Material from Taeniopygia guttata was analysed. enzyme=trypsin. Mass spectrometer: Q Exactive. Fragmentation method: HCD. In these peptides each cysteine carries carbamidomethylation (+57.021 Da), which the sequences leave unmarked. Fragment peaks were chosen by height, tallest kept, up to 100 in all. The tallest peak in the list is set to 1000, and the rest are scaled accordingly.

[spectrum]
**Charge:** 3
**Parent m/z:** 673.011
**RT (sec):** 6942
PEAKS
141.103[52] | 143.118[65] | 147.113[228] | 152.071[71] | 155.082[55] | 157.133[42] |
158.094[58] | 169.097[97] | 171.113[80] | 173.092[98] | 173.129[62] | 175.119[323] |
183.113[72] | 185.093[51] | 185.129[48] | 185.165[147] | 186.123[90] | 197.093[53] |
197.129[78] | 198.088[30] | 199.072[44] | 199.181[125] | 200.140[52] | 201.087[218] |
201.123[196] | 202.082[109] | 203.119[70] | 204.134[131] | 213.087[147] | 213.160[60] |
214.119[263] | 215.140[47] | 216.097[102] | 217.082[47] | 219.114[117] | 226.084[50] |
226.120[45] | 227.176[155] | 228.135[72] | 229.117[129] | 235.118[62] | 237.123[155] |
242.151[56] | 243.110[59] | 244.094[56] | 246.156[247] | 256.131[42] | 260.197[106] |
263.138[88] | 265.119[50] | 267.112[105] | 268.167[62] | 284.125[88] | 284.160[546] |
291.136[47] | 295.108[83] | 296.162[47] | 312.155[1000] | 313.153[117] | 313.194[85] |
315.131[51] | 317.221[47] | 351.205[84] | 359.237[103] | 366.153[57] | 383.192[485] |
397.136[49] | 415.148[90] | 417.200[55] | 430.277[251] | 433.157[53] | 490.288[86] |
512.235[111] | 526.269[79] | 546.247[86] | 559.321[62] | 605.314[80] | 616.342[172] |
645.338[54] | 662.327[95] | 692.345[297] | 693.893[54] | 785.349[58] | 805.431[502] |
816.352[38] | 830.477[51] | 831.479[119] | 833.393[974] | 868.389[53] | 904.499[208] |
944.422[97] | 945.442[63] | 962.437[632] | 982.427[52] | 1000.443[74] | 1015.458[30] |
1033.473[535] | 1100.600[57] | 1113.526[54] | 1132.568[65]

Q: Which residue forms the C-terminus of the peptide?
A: Lysine (K)

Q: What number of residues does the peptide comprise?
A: Its length is 18 residues.

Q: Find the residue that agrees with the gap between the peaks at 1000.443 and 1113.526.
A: Gap: 113.083 | Match: leucine or isoleucine (L/I) | Residue mass: 113.084

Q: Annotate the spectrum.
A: 147.113 = y1, 260.197 = y2, 490.288 = y4, 605.314 = y5, 692.345 = y6, 805.431 = y7, 904.499 = y8, 229.117 = b2, 785.349 = b7, 1000.443 = b9, 1113.526 = b10, 868.389 = b8-H2O, 982.427 = b9-H2O, 201.123 = a2

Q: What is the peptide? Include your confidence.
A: {"VENQENATNLVISDTELK": "99%"}